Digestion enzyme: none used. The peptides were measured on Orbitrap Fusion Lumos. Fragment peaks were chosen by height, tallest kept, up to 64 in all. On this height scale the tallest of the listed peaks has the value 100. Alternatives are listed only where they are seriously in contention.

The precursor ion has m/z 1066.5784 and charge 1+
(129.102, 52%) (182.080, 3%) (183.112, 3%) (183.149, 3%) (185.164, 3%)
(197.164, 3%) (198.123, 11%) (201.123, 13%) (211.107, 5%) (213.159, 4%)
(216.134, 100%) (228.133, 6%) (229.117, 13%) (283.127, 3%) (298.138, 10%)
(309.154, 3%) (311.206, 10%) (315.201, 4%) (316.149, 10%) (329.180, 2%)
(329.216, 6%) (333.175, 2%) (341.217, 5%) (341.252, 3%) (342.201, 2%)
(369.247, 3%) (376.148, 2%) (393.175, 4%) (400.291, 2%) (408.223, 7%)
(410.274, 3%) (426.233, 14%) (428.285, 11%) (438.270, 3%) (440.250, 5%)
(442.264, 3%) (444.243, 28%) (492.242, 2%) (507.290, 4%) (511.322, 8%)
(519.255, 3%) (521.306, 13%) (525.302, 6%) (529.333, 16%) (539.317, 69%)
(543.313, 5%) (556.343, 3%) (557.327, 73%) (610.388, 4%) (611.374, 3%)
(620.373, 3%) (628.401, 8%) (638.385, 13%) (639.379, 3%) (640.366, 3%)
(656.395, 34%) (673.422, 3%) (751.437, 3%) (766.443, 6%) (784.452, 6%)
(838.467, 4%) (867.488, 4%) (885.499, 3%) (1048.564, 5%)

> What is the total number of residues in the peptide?
Number of residues: 9.

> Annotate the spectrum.
182.080 -> y1 +Y, 283.127 -> y2 +T, 751.437 -> y6, 838.467 -> y7 +S, 229.117 -> b2 +EV, 316.149 -> b3 +S, 444.243 -> b4 +K, 557.327 -> b5 +I, 656.395 -> b6 +V, 784.452 -> b7 +Q, 885.499 -> b8 +T, 393.175 -> y3-H2O, 492.242 -> y4-H2O, 426.233 -> b4-H2O, 539.317 -> b5-H2O, 638.385 -> b6-H2O, 766.443 -> b7-H2O, 867.488 -> b8-H2O, 201.123 -> a2, 529.333 -> a5, 628.401 -> a6, 1048.564 -> p-H2O, 185.164 -> internal IV-CO, 198.123 -> internal SK-H2O, 213.159 -> internal IV, 216.134 -> internal SK, 228.133 -> internal VQ, 311.206 -> internal SKI-H2O, 315.201 -> internal VSK, 329.180 -> internal VQT, 329.216 -> internal SKI, 341.217 -> internal IVQ, 341.252 -> internal KIV, 428.285 -> internal VSKI, 442.264 -> internal IVQT

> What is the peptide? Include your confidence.
EVSKIVQTY
Confidence in the match: 0.99

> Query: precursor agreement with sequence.
We calculate m/z 1066.5779, so the error is +0.5 ppm.